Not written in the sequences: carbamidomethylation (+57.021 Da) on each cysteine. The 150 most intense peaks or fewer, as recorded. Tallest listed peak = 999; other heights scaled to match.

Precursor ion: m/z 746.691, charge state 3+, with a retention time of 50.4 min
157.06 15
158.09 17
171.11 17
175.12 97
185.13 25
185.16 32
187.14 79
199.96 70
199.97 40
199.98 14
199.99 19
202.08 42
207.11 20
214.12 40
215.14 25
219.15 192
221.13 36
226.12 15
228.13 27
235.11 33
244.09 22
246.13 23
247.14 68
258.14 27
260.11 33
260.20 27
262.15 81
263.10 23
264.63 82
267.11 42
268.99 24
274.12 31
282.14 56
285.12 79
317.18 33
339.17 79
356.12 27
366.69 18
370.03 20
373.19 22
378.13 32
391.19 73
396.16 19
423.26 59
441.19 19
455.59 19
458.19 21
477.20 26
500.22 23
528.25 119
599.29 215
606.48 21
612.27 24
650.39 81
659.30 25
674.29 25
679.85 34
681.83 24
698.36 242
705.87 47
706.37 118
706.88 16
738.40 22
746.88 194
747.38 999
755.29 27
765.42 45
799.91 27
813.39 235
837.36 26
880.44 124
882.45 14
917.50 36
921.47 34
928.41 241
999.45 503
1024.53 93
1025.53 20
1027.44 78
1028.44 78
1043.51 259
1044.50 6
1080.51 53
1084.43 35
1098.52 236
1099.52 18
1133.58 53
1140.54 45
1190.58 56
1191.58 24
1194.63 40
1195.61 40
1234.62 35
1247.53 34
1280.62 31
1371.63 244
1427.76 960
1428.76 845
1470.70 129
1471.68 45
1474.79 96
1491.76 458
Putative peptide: VFDDYKVCIVADDVAHESR
Reliability: 99%
Elemental formula: C97H148N26O33S | Bonds covered: 15 of 18 | Residues the ladder does not order: V1-F2, C8-I9
Peak assignments: 158.09 y1-NH3, 171.11 internal VA, 175.12 y1, 219.15 a2, 235.11 internal FD-CO, 246.13 internal CI-CO, 247.14 b2, 260.11 internal VC, 262.15 y2, 263.10 internal FD, 264.63 y4++, 267.11 internal HE, 274.12 internal CI, 373.19 internal VCI, 378.13 internal FDD, 391.19 y3, 477.20 b4, 500.22 y9++, 528.25 y4, 599.29 y5, 698.36 y6, 799.91 y14++, 813.39 y7, 928.41 y8, 999.45 y9, 1080.51 y10-H2O, 1098.52 y10, 1099.52 y10 13C, 1140.54 b9, 1371.63 y12, 1470.70 y13

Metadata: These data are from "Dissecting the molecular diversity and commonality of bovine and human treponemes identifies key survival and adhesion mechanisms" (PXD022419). Experimental condition: organism: Treponema phagedenis; material: cell pellet. Protein digestion was performed with trypsin. Data acquired on Q Exactive.